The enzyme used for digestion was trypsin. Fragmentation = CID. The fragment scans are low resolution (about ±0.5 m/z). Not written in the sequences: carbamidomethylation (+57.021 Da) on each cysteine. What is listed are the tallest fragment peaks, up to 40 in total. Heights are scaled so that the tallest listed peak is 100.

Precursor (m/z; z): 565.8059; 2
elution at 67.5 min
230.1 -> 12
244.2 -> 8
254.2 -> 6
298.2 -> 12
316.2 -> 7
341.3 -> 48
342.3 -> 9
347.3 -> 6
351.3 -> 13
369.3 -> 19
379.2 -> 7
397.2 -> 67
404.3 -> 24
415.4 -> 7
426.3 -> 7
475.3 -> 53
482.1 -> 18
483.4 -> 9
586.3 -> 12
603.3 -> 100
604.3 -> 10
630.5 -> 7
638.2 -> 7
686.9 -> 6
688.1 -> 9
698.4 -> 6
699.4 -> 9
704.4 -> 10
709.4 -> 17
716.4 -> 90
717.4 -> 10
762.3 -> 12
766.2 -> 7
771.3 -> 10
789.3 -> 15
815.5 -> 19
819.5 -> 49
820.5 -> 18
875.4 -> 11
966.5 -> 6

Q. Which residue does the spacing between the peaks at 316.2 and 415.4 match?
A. A difference of 99.2 is observed; it matches valine (V), residue mass 99.1.

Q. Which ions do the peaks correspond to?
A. 347.3 y_3; 404.3 y_4; 475.3 y_5; 603.3 y_6; 716.4 y_7; 815.5 y_8; 316.2 b_3; 415.4 b_4; 586.3 y_6-17; 698.4 y_7-18; 298.2 b_3-18; 397.2 b_4-18; 709.4 b_7-18; 966.5 b_10-18; 699.4 y_7-17 or a_7; 604.3 y_6 isotope; 717.4 y_7 isotope

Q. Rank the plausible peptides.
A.
#1 EGEVLQAGSLK (prob. 99%)